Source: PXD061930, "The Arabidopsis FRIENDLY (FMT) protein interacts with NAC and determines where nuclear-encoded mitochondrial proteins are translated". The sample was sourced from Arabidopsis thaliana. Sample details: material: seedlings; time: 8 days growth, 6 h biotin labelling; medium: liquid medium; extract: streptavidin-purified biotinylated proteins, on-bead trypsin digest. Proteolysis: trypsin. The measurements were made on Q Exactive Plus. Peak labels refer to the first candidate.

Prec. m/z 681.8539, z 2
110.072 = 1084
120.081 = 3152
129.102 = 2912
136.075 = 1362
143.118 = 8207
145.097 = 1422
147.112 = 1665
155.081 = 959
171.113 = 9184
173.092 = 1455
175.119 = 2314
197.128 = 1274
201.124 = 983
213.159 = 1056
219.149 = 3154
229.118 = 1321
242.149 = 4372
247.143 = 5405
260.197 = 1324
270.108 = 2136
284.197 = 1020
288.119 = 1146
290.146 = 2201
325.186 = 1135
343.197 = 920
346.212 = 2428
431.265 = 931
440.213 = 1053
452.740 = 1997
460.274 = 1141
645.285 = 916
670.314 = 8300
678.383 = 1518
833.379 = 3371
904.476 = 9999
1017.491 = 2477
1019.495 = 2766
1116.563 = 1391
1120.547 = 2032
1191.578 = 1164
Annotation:
- y1, 175.119
- y2, 290.146
- y6, 670.314
- y7, 833.379
- y9, 1017.491
- y10, 1116.563
- b2, 247.143
- b3, 346.212
- a2, 219.149
- internal VLA, 284.197
- internal FVLA, 431.265
- immonium F, 120.081
- immonium Y, 136.075
First choice: VFVLAYPAPDDR
Estimated probability: 0.99
Calculated monoisotopic mass: 1361.6980 Da; Explained intensity: 37%; Backbone bonds with an ion: 6 of 11; Precursor neutral mass: 1361.693 Da; Stretches of unproven order: V1-F2, L4-A5, P7-D10